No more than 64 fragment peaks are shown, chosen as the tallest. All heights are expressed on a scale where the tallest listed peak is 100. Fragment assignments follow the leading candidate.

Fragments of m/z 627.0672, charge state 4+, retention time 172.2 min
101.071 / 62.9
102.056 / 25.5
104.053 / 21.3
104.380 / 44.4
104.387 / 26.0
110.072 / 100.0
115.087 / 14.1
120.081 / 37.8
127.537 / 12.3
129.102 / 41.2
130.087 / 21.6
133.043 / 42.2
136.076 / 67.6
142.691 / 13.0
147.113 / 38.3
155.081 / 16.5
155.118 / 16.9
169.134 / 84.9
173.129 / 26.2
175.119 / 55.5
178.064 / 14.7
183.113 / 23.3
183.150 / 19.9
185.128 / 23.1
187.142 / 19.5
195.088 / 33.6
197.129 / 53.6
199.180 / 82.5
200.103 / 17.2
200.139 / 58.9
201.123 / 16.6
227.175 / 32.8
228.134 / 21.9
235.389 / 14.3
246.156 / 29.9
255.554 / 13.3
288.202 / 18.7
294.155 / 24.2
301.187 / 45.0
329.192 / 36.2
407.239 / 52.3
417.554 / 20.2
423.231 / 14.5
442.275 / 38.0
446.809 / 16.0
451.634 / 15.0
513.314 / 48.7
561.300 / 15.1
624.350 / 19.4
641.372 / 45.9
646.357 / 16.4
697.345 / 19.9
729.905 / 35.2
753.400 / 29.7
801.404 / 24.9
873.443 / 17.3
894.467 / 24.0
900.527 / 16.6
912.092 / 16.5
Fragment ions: 101.071 imm Q | 102.056 imm E | 104.053 imm M | 110.072 imm H | 133.043 imm C(cam) | 136.076 imm Y | 175.119 y1 | 195.088 b2 | 294.155 b3 | 329.192 y3 | 407.239 b4 | 442.275 y4 | 513.314 y5 | 624.350 y6-NH3 | 641.372 y6 | 801.404 y7
Likeliest peptide: HGVLPLGTMGHEYLQAC[Carbamidomethyl]QALGPR (probable)
PTMs: carbamidomethylation on C17; Molecular formula: C109H173N33O31S2; Matched intensity: 38%; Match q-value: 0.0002; From protein: Nicotinate phosphoribosyltransferase (pncB, Q7WCZ8); Position in protein: 220-242; Residues the ladder does not order: H1-G2, P5-A16, G21-P22

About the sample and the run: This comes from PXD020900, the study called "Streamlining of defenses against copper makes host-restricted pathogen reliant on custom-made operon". Source species: Bordetella bronchiseptica. Conditions of this sample: material: cells; medium: Stainer-Scholte medium. The sample was digested using trypsin. Run on Q Exactive.